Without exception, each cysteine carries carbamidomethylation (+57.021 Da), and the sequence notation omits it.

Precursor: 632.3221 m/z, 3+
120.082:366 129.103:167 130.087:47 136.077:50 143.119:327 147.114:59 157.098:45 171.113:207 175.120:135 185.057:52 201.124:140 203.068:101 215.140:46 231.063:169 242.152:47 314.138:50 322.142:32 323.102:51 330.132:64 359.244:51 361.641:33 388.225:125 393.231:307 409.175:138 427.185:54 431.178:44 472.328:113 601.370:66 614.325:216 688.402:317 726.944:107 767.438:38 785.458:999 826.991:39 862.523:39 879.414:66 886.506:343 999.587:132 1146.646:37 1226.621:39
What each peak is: 175.120 y1 | 359.244 y3 | 472.328 y4 | 601.370 y5 | 688.402 y6 | 785.458 y7 | 393.231 y7^2 | 886.506 y8 | 999.587 y9 | 1146.646 y10 | 231.063 b2 | 330.132 b3 | 431.178 b4 | 767.438 y7-H2O | 203.068 a2 | 201.124 int. VT | 215.140 int. LT | 314.138 int. PSE | 322.142 int. SSF | 409.175 int. SSSF | 120.082 imm F
Interpretation: DDVTGSSSFLTPSEIAIR [99%]
Chemical formula: C81H131N21O31
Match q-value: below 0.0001
Protein: Indole glucosinolate O-methyltransferase 5 (IGMT5, Q9SRD4)
Species: Arabidopsis thaliana
Precursor neutral mass: 1893.944 Da
Residues whose order the peaks leave open: G5-S8, A16-I17

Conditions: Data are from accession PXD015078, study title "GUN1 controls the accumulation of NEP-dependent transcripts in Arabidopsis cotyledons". Source organism: Arabidopsis thaliana. Experimental condition: strain: Col-0; genotype: wild type; material: seedlings (cotyledons); treatment: lincomycin; time: 6 days after sowing; extract: soluble protein fraction. The protease used was trypsin. The instrument in this experiment was Q Exactive.